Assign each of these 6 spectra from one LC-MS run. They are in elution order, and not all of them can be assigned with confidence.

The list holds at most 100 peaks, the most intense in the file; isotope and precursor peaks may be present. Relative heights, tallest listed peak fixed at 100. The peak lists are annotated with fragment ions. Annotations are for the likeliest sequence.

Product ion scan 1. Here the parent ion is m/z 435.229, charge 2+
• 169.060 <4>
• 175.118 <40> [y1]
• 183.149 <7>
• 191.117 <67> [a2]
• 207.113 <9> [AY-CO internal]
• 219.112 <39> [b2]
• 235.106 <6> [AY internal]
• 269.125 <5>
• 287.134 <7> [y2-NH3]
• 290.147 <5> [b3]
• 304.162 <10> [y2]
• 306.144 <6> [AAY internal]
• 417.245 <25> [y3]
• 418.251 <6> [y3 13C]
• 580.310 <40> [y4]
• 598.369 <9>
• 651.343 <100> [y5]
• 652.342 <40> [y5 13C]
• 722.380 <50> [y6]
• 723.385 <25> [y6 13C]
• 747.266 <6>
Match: FAAYLER
ID confidence: fairly confident, 95%
Stretches of unproven order: none

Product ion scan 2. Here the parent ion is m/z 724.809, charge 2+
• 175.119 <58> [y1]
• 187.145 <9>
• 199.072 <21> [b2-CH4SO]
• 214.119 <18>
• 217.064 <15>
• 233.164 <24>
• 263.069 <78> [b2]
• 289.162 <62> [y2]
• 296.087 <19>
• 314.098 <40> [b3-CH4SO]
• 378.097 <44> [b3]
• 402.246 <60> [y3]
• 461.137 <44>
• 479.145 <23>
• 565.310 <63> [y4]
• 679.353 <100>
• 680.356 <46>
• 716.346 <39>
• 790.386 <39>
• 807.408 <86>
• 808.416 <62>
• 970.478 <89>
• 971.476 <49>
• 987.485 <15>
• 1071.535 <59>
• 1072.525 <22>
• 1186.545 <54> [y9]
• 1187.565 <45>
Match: M(+15.99)DDNYQTYLNR
ID confidence: fairly confident, 95%
Stretches of unproven order: M1-D2, N4-T7

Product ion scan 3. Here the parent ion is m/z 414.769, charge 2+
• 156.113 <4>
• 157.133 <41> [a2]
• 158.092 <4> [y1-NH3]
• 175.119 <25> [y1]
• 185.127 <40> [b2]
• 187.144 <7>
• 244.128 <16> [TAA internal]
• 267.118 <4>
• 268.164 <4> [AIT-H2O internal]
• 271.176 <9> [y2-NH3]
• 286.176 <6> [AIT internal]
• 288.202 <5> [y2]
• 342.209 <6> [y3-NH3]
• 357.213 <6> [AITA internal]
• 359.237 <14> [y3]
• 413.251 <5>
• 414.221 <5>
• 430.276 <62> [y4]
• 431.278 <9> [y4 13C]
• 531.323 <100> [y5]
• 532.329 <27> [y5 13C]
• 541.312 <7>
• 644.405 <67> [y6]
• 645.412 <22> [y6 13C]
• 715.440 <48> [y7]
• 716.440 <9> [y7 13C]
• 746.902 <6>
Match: LAITAAIR
ID confidence: confident, 99%
Stretches of unproven order: none

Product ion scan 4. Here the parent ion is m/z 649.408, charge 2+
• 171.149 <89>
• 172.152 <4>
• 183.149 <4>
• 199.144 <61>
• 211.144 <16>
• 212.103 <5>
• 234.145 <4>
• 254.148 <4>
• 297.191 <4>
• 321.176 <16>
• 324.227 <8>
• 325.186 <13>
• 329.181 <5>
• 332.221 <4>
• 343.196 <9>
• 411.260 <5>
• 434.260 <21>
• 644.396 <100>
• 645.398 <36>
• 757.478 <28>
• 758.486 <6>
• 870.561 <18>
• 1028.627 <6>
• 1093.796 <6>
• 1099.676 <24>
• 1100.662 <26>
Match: no reliable match

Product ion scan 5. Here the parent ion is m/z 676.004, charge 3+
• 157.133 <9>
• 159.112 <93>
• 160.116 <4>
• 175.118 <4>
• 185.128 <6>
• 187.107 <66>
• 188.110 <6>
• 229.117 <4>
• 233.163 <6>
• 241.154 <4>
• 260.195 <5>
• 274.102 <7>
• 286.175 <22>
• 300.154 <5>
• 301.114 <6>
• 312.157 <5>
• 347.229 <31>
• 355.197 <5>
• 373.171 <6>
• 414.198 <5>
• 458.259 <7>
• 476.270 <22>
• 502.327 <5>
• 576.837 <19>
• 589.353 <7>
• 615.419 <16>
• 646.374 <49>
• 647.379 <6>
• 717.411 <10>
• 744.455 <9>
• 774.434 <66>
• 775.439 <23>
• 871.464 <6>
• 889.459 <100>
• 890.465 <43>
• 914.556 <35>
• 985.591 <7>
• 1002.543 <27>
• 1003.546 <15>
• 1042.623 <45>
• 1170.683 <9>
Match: unknown

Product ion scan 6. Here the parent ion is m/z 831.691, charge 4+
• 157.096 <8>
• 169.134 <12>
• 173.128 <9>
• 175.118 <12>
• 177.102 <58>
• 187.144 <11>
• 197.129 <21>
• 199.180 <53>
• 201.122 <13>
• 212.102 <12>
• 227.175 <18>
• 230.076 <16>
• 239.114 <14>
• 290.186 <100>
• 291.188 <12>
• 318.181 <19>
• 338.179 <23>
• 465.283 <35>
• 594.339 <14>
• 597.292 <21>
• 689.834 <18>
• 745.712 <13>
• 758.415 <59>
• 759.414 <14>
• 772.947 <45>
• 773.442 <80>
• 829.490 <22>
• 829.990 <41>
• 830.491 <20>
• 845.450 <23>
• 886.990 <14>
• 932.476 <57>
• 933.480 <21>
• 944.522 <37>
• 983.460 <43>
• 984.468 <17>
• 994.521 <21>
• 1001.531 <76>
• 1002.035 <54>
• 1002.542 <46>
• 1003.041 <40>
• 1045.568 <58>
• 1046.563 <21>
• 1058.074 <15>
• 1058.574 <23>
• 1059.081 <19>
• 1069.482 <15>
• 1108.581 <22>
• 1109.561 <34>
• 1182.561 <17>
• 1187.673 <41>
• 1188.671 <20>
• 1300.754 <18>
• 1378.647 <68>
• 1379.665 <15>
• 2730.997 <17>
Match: no reliable match

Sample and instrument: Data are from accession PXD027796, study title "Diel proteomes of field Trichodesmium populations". Field populations of the nitrogen-fixing cyanobacterium Trichodesmium were sampled over a diel cycle in the subtropical Atlantic to follow day-night oscillations of the proteome. Colonies were collected in biological triplicate at several time points, and the study asks how photosynthesis and nitrogen fixation can occur together during the day. Hand-picked colonies rinsed in filtered seawater, collected on 0.2 µm filters and flash frozen; SDS protein extraction, tube-gel trypsin digestion; 4 h C18 nanoLC gradient on a Q Exactive HF, MS1 m/z 380-1280, data-dependent acquisition. The sample: organism: Trichodesmium; material: colonies of mixed morphology; setting: open ocean surface, subtropical Atlantic; extract: SDS protein extract, tryptic digest. Enzyme: trypsin. Instrument for these spectra: Q Exactive HF.